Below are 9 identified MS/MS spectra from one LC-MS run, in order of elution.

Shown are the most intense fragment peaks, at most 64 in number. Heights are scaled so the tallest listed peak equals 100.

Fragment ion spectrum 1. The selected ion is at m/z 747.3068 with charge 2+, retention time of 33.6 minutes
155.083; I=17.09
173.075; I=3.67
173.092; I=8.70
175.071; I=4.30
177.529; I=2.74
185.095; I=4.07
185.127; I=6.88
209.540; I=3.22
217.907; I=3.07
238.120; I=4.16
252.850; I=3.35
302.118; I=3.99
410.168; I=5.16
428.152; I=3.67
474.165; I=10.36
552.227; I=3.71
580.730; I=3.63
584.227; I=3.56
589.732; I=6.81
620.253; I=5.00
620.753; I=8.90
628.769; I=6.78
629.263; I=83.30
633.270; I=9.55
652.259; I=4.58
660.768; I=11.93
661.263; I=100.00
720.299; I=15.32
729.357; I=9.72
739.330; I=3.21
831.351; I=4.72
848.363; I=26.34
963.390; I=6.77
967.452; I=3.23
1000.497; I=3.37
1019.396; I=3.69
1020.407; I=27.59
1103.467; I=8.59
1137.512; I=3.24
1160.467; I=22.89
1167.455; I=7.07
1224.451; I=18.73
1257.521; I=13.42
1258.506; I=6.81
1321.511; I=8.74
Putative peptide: TAPGM[+15.9949]GDQSGC[+125.0477]YR[+10.0083] 0.90
What each peak is:
  155.08 b2-H2O
  173.09 b2
  185.13 y1
  302.12 int(PGM[+15.9949])
  474.17 int(PGM[+15.9949]GD)
  552.23 y9-CH4SO++
  584.23 y9++
  629.26 y11-CH4SO++
  633.27 y4
  652.26 y11-H2O++
  661.26 y11++
  720.30 y5
  848.36 y6
  963.39 y7
  1020.41 y8
  1160.47 y10-CH4SO
  1167.46 y9
  1224.45 y10
  1257.52 y11-CH4SO
  1321.51 y11

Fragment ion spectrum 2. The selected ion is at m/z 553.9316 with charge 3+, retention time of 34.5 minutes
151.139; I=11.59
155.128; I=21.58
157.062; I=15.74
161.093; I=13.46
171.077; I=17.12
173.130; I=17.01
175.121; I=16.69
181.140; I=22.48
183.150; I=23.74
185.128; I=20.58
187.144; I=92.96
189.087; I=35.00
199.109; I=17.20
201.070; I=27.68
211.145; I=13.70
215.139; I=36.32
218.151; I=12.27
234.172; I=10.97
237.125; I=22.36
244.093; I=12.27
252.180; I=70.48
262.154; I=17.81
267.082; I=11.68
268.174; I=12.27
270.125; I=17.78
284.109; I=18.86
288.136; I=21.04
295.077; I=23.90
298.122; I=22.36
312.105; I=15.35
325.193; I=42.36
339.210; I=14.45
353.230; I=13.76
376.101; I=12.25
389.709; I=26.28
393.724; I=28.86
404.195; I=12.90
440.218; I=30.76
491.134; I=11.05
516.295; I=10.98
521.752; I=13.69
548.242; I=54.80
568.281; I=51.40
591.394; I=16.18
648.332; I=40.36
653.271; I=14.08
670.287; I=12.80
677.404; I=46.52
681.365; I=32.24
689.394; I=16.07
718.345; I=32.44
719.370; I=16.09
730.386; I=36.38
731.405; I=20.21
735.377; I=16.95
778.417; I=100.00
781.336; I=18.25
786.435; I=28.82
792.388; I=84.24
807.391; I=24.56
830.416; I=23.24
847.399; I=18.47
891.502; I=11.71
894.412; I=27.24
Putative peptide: TPM(ox)YGSQTPLQDGSR(+6) 0.99
What each peak is:
  181.14 y1
  199.11 b2
  268.17 y2
  325.19 y3
  389.71 y7++
  440.22 y4
  568.28 y5
  653.27 b6
  681.37 y6
  778.42 y7

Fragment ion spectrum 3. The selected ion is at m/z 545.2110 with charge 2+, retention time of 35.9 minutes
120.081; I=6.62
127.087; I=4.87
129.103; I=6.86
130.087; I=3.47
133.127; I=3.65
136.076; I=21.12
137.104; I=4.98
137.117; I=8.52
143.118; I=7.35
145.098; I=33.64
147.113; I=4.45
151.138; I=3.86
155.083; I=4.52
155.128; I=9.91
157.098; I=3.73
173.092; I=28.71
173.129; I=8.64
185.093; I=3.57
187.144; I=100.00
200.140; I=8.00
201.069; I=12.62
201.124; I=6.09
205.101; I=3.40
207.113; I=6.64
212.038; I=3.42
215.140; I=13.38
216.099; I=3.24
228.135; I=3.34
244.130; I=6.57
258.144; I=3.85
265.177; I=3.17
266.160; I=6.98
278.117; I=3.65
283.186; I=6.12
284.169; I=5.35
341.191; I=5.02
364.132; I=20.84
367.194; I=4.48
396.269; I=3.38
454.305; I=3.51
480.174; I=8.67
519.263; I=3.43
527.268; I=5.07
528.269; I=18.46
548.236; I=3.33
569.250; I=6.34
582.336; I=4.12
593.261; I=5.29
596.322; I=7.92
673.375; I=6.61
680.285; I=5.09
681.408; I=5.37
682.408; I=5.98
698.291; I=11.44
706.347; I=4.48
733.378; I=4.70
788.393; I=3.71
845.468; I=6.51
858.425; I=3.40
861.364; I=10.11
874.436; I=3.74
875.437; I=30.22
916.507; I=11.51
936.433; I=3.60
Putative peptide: C[+125.0477]YEC[+125.0477]GEK[+8.0142] 0.90
What each peak is:
  136.08 imm. Y
  137.12 y1-H2O
  155.13 y1
  201.07 a1
  266.16 y2-H2O
  284.17 y2
  341.19 y3
  364.13 a2
  569.25 y4
  680.29 y5-H2O
  698.29 y5
  861.36 y6

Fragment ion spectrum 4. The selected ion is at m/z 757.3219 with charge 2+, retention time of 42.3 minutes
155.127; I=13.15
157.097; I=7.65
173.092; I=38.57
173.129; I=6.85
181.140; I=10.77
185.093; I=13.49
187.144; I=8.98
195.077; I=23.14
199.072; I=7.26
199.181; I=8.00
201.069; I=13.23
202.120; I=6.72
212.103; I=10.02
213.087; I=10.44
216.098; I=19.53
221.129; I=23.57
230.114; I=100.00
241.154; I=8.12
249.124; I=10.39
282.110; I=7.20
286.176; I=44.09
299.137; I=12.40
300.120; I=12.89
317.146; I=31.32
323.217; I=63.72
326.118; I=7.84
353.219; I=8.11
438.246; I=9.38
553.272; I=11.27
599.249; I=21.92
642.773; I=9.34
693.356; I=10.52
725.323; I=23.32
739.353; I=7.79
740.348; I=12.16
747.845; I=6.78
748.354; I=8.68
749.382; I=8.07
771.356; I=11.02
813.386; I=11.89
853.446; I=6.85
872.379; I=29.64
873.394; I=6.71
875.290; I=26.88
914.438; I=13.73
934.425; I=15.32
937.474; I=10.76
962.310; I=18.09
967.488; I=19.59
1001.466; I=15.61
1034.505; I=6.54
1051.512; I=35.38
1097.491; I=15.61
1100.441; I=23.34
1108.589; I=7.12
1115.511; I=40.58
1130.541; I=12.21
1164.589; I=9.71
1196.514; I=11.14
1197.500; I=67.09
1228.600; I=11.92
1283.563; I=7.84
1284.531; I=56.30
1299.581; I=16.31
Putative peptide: TQSPC[+125.0477]FGDDDPAK[+8.0142] 0.90
What each peak is:
  155.13 y1
  157.10 int(SP-CO)
  185.09 int(SP)
  202.12 a2
  212.10 b2-H2O
  213.09 b2-NH3
  216.10 int(QS)
  230.11 b2
  299.14 b3-H2O
  300.12 b3-NH3
  317.15 b3
  323.22 y3
  326.12 int(PC[+125.0477])
  438.25 y4
  553.27 y5
  599.25 y10++
  642.77 y11++
  725.32 y7
  1100.44 y9
  1197.50 y10
  1284.53 y11

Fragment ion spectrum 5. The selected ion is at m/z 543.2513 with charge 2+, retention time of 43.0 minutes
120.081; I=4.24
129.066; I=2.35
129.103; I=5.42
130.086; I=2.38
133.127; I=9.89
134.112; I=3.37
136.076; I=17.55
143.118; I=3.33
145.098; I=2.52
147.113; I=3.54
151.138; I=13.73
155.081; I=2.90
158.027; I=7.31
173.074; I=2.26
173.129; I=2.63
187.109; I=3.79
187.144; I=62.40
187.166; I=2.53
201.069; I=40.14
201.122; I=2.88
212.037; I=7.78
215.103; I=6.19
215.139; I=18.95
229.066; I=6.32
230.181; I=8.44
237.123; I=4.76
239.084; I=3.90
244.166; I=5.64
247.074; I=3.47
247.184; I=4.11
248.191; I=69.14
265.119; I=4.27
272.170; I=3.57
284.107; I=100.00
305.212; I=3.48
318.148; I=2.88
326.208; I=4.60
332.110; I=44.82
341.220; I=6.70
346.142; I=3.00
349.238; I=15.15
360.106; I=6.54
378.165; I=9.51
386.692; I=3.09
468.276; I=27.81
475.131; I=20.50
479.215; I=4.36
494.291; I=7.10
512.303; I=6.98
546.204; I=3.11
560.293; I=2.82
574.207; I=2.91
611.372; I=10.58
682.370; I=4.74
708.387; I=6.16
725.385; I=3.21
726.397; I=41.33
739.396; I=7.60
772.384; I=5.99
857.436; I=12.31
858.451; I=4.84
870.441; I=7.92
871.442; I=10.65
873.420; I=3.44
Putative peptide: C[+125.0477]MDVYTPK[+4.0251] 0.90
What each peak is:
  133.13 y1-H2O
  134.11 y1-NH3
  136.08 imm. Y
  151.14 y1
  187.11 int(DV-CO)
  201.07 a1
  215.10 int(DV)
  230.18 y2-H2O
  237.12 int(YT-CO)
  247.07 int(MD)
  248.19 y2
  265.12 int(YT)
  332.11 a2
  346.14 int(MDV)
  349.24 y3
  360.11 b2
  378.17 int(DVY)
  475.13 b3
  479.22 int(DVYT)
  494.29 y4-H2O
  512.30 y4
  546.20 a4
  574.21 b4
  611.37 y5
  708.39 y6-H2O
  726.40 y6
  857.44 y7

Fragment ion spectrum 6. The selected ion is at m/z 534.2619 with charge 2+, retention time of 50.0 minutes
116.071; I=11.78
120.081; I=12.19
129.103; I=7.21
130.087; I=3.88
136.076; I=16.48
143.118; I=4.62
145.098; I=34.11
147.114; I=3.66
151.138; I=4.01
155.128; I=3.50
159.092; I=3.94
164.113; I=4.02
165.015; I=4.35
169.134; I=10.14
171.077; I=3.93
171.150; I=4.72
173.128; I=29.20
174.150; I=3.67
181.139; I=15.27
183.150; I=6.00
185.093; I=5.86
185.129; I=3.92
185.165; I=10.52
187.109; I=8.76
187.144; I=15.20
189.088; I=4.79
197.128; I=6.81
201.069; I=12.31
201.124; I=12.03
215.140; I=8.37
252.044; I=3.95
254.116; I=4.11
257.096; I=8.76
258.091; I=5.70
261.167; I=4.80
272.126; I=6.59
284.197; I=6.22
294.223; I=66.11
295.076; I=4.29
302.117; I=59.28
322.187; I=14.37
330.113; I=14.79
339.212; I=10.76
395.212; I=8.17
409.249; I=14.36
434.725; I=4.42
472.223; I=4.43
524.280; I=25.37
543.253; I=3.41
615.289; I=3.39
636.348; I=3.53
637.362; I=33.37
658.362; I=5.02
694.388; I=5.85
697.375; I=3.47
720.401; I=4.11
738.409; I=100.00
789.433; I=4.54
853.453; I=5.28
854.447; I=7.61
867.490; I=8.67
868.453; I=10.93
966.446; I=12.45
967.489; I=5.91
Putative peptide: TC[+125.0477]TLDDLR[+6.0201] 0.90
What each peak is:
  164.11 y1-NH3
  181.14 y1
  187.14 int(TL-CO)
  197.13 int(TL-H2O)
  215.14 int(TL)
  294.22 y2
  302.12 a2
  330.11 b2
  409.25 y3
  524.28 y4
  637.36 y5
  720.40 y6-H2O
  738.41 y6

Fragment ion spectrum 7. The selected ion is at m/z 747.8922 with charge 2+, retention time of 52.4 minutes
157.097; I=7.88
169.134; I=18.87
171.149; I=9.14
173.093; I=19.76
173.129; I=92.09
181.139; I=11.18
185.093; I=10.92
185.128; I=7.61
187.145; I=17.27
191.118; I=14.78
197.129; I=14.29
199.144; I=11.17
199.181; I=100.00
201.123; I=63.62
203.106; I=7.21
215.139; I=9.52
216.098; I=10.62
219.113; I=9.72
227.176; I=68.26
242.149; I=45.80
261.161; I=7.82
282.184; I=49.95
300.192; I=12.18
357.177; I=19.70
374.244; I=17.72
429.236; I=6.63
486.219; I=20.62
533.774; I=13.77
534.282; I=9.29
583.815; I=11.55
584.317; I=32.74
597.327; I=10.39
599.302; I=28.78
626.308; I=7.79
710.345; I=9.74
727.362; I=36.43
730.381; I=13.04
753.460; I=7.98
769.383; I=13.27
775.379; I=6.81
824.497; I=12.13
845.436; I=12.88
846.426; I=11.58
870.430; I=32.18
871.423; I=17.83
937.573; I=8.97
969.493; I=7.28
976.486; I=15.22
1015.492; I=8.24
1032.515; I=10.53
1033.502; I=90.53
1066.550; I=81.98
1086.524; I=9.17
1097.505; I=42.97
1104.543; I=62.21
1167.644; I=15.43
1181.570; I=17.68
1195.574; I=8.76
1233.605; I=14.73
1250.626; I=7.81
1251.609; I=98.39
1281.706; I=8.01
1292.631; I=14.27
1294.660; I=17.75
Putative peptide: TVLDPVTGDLSDTR(+6) 0.99
What each peak is:
  173.13 a2
  181.14 y1
  201.12 b2
  282.18 y2
  429.24 b4
  533.77 y10++
  597.33 y5
  769.38 y7
  870.43 y8
  969.49 y9
  1066.55 y10
  1181.57 y11
  1195.57 b12-H2O
  1294.66 y12

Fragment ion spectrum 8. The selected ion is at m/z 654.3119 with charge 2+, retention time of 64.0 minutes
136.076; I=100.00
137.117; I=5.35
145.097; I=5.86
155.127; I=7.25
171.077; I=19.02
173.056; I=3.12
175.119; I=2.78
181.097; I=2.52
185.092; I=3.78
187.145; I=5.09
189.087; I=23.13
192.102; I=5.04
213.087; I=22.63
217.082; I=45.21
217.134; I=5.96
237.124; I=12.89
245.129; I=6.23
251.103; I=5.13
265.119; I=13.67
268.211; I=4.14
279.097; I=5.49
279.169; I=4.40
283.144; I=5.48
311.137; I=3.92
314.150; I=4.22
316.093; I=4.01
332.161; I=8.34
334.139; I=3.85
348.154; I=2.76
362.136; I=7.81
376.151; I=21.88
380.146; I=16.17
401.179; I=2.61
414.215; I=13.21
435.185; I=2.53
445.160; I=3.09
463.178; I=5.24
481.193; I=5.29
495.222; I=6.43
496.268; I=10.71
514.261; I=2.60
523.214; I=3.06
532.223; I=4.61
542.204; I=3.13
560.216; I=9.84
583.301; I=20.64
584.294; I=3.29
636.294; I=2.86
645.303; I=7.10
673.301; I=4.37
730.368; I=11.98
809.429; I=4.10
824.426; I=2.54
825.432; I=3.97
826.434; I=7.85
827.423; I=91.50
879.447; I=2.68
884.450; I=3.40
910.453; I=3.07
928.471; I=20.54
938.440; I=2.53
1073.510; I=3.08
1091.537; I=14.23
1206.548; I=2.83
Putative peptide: TDYTPFSC[+125.0477]LK[+8.0142] 0.90
What each peak is:
  136.08 imm. Y
  137.12 y1-H2O
  155.13 y1
  189.09 a2
  217.08 b2
  217.13 int(PF-CO)
  237.12 int(YT-CO)
  245.13 int(PF)
  251.10 int(DY-CO)
  265.12 int(YT)
  268.21 y2
  279.10 int(DY)
  314.15 int(PFS-H2O)
  332.16 int(PFS)
  362.14 b3-H2O
  380.15 b3
  414.22 y6++
  463.18 b4-H2O
  481.19 b4
  496.27 y3
  560.22 int(PFSC[+125.0477])
  583.30 y4
  645.30 precursor-H2O++
  673.30 int(PFSC[+125.0477]L)
  730.37 y5
  827.42 y6
  910.45 y7-H2O
  928.47 y7
  1091.54 y8

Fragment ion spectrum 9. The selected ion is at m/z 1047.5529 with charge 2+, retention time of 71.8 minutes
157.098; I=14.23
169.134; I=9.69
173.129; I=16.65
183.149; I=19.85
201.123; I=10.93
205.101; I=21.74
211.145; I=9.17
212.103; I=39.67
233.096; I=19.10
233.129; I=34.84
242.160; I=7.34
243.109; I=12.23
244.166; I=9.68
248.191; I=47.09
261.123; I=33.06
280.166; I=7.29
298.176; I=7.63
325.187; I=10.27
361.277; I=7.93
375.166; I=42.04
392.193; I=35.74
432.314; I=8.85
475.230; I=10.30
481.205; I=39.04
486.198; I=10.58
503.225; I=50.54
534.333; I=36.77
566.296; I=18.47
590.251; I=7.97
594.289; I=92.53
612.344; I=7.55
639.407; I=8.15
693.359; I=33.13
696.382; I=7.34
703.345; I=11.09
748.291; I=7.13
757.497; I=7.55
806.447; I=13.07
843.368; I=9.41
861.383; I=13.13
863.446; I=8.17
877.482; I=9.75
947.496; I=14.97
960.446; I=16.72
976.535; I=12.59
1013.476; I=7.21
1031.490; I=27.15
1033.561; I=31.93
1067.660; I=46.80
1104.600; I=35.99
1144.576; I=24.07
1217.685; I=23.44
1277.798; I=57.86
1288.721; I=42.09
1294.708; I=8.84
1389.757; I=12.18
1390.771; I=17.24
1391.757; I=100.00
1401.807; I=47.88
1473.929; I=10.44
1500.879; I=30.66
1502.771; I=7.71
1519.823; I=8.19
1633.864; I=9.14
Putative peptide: SLPYNQPGTC[+125.0477]YTLVALPK[+4.0251] 0.90
What each peak is:
  173.13 a2
  201.12 b2
  248.19 y2
  280.17 b3-H2O
  298.18 b3
  361.28 y3
  432.31 y4
  696.38 y12++
  703.35 b6
  947.50 y16++
  1294.71 y11
  1391.76 y12
  1519.82 y13
  1633.86 y14

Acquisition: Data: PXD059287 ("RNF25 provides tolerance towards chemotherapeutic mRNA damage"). The sample analysed here came from Homo sapiens. The study asks how cells tolerate RNA damage caused by the chemotherapeutic nucleoside analogue azacytidine, and identifies RNF25 as a resistance factor and GCN1/GCN2 as mediators of the integrated stress response. Triple-SILAC-labelled HAP1 cells of different genotypes (control AAVS, RNF25, GCN1 or GCN2 knockout) were treated with cytidine or azacytidine for 4 hours. Labels were pooled, and ubiquitylome (diGly) and phosphoproteome enrichments were analysed. Recorded for this sample: strain: HAP1; material: cells; dose: 5 µM; time: 4 hours; extract: diGly (ubiquitin remnant) peptide enrichment. The digestion used trypsin. Instrument: Q Exactive Plus (fragmentation by HCD).